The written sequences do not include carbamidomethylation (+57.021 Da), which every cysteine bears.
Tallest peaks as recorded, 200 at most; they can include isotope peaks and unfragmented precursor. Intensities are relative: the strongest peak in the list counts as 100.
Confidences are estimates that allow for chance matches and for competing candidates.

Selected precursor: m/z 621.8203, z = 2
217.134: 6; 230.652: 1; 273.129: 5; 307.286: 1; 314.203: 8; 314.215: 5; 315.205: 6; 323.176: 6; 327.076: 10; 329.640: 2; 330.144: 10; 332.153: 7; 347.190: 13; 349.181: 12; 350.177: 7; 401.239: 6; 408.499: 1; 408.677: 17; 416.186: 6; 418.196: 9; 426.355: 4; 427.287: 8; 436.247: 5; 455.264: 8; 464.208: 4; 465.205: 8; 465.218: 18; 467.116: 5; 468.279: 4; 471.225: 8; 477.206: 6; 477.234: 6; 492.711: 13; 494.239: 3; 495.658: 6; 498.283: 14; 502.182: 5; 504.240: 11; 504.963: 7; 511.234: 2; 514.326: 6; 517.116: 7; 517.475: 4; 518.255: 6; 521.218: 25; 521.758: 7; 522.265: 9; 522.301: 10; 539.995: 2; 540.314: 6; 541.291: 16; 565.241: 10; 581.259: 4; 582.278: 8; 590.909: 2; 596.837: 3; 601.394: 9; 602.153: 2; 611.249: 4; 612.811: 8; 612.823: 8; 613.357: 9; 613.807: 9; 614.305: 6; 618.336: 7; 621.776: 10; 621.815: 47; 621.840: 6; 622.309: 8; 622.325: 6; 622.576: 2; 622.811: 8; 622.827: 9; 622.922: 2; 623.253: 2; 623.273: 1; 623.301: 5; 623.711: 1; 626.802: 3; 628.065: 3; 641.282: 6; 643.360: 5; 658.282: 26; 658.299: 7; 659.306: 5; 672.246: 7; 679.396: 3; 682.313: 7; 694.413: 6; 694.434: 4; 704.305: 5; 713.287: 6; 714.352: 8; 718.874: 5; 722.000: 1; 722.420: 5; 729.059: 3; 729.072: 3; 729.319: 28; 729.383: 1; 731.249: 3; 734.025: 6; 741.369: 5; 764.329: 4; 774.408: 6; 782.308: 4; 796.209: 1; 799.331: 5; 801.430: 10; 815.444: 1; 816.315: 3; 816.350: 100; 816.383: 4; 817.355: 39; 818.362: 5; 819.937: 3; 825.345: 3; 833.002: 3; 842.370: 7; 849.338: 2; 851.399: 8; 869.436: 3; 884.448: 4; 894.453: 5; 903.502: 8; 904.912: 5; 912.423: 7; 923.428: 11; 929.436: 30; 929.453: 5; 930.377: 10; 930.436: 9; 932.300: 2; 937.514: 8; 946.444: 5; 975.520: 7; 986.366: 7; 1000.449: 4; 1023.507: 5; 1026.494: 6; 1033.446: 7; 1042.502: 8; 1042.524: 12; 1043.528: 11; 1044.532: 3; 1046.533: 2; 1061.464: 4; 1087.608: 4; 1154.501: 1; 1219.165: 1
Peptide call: TVLISAHGN[+0.9840]SSR
Assignment confidence: 99%
Elemental formula: C51H87N17O19; Calculated mass: 1241.6364 Da; Mass error: -8.3 ppm; Matched intensity: 41%; Observed mass: 1241.626 Da
Fragment matches: y3 = 349.18 | y4 = 464.21 | y5 = 521.22 | y6 = 658.28 | y6^2 = 329.64 | y7 = 729.32 | y8 = 816.35 | y8^2 = 408.68 | y9 = 929.44 | y9^2 = 465.22 | y10 = 1042.52 | y10^2 = 521.76 | b3 = 314.20 | b4 = 427.29 | b5 = 514.33 | b7 = 722.42 | b9 = 894.45 | y3-NH3 = 332.15 | y8-NH3 = 799.33 | y9-NH3 = 912.42 | a7 = 694.41 | parent-H2O^2 = 612.82 | parent^2 = 621.82 | y10^2 isotope = 522.27 | y8 isotope = 817.36 | y8 2nd isotope = 818.36 | y9 isotope = 930.44 | y10 isotope = 1043.53 | y10 2nd isotope = 1044.53

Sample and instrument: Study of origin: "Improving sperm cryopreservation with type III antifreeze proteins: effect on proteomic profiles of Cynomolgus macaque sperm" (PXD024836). The sample: organism: Macaca fascicularis; material: sperm. Proteins were subjected to digestion with trypsin. Note that the instrument was timsTOF Pro.